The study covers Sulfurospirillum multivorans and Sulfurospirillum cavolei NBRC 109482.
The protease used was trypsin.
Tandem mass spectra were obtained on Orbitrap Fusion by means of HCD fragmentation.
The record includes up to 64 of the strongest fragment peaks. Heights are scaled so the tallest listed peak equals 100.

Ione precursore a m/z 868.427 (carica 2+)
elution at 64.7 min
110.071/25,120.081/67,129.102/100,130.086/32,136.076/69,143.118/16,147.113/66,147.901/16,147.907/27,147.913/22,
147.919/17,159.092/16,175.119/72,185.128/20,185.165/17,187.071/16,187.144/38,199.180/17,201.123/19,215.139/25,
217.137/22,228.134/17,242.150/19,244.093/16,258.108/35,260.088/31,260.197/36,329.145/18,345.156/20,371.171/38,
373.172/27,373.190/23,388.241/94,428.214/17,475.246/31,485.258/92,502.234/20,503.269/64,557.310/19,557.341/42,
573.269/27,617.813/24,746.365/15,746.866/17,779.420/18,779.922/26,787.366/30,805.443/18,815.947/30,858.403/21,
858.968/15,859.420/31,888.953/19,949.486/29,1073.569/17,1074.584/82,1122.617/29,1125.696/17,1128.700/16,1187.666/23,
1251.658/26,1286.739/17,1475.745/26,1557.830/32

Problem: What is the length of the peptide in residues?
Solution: 15 residues.

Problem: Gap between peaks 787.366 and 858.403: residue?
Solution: Here the gap is 71.037, a match for alanine (A) with its residue mass of 71.037.

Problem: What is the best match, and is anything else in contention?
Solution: {"MLQEAVDALFDN[Deamidated]GRR": "99%"}

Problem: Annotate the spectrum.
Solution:
175.119  y1
388.241  y3
503.269  y4
949.486  y8
475.246  y8(2+)
617.813  y11(2+)
746.365  y13(2+)
373.190  b3
502.234  b4
573.269  b5
787.366  b7
858.403  b8
485.258  y4-H2O
217.137  a2
859.420  p-H2O(2+)
329.145  internal-QEA
428.214  internal-QEAV
120.081  Imm-F
746.866  y13(2+) M+1

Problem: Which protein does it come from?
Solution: DNA-directed RNA polymerase subunit beta' (rpoC, A0AA86AKX5, Sulfurospirillum multivorans), residues 308 to 322.